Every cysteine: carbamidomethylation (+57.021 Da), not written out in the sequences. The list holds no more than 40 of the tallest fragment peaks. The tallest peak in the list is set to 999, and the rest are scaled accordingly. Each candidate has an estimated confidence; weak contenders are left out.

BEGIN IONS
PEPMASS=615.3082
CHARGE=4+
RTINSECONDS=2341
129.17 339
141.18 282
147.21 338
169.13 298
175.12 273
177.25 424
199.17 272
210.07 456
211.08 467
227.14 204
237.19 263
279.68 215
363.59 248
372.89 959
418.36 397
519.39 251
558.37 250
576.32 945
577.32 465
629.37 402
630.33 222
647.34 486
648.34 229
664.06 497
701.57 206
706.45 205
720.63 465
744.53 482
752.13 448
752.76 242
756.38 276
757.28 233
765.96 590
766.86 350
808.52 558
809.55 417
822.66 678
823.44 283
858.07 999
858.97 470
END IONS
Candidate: GFPFHSSEIQRDELAPAGTGVSR (90%)
Modifications: none
Chemical formula: C107H164N32O35
Theoretical neutral mass: 2457.2037 Da
Precursor mass error: +0.0 ppm
Matched intensity: 50%
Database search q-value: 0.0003
Protein match: Amyloid beta precursor like protein 1 (APLP1, P51693)
Protein positions: 557-579
Stretches of unproven order: G1-F2, P3-D12, G20-S22
Assigned peaks: 858.07 is b15++, 372.89 is y8++, 576.32 is y6+, 822.66 is b14++, 765.96 is b13++, 647.34 is y7+, 744.53 is y8+, 577.32 is y6+ M+1, 752.13 is y21+++, 177.25 is a2+, 418.36 is y4+, 175.12 is y1+, 519.39 is y5+, 558.37 is y6-H2O+ or a5+, 648.34 is y7+ M+1, 701.57 is b12++

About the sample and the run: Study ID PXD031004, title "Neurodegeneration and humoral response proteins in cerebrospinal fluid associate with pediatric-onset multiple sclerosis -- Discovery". The sample was taken from Homo sapiens. Proteins were digested with trypsin. The instrument used was Orbitrap Fusion. MS2 resolution: low (0.5 m/z tolerance).